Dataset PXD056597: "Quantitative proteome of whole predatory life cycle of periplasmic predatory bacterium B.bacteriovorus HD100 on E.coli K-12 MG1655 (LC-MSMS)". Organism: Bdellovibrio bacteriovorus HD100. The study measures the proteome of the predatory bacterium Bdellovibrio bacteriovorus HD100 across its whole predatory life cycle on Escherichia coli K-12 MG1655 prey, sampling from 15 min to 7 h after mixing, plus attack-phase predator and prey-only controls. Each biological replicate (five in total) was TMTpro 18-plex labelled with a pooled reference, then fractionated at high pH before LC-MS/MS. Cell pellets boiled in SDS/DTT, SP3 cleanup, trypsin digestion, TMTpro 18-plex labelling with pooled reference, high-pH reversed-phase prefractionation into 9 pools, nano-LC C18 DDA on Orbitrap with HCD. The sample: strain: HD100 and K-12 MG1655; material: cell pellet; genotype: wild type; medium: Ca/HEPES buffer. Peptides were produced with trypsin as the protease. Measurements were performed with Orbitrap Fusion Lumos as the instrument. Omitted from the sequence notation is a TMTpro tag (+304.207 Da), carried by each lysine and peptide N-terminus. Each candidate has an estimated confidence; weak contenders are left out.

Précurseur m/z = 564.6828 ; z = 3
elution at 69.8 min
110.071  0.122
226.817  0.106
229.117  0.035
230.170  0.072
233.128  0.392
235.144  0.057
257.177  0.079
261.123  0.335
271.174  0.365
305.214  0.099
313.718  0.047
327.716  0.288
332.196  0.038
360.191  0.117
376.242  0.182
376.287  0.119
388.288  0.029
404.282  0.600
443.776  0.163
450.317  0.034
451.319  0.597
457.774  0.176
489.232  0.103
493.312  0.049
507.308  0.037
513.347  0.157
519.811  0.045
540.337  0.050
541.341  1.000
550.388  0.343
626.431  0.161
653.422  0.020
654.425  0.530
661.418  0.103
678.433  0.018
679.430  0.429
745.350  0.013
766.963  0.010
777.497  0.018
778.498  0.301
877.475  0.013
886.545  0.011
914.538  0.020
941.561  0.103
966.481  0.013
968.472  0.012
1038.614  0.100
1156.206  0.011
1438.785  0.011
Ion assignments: 451.319 is y1; 550.388 is y2; 679.430 is y3; 778.498 is y4; 941.561 is y5; 1038.614 is y6; 519.811 is y6^2; 404.282 is b1; 541.341 is b2; 271.174 is b2^2; 654.425 is b3; 327.716 is b3^2; 376.242 is b4^2; 914.538 is b5; 457.774 is b5^2; 507.308 is b6^2; 661.418 is y3-H2O; 376.287 is a1; 513.347 is a2; 626.431 is a3; 886.545 is a5; 229.117 is int(VE); 233.128 is int(PY-CO); 261.123 is int(PY); 360.191 is int(PYV); 489.232 is int(PYVE); 110.071 is H immonium; 305.214 is intact tag
Sequence: VHLPYVEVK
Assignment confidence: 99%
Modified residues: only the fixed ones
Chemical formula: C68[13C]14H132N14[15N]4O19
Calculated monoisotopic mass: 1691.0267 Da
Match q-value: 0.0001
Source protein: Nucleotide-utilizing enzyme (cinA, Q6MNP3)
Stretches of unproven order: none